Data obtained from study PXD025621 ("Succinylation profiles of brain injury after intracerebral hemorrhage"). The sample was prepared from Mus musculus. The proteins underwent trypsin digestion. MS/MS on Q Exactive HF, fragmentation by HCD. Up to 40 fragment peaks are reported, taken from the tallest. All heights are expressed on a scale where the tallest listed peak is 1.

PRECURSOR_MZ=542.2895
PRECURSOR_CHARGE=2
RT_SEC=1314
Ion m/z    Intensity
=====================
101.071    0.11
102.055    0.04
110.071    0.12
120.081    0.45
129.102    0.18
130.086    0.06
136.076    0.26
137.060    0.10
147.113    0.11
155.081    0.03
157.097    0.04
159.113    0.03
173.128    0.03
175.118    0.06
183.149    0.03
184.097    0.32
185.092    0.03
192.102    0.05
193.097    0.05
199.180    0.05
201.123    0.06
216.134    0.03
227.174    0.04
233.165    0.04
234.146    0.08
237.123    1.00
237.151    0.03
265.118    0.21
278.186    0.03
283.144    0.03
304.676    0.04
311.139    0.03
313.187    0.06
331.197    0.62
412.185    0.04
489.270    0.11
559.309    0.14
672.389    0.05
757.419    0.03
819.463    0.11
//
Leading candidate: TYFLK[+100.0160]PSK 99%
Modifications: succinylation on K5
Formula: C52H78N10O15
Calculated monoisotopic mass: 1082.5648 Da
Matched intensity: 74%
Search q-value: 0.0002
Order not shown by the fragments: T1-Y2
Peak annotations: 147.113 = y1 | 234.146 = y2 | 331.197 = y3 | 559.309 = y4 | 672.389 = y5 | 819.463 = y6 | 265.118 = b2 | 412.185 = b3 | 129.102 = y1-H2O | 130.086 = y1-NH3 | 216.134 = y2-H2O | 313.187 = y3-H2O | 237.123 = a2 | 157.097 = internal-PS-CO | 185.092 = internal-PS | 283.144 = internal-YF-CO | 311.139 = internal-YF | 489.270 = internal-FLK[+100.0160] | 120.081 = immonium F | 136.076 = immonium Y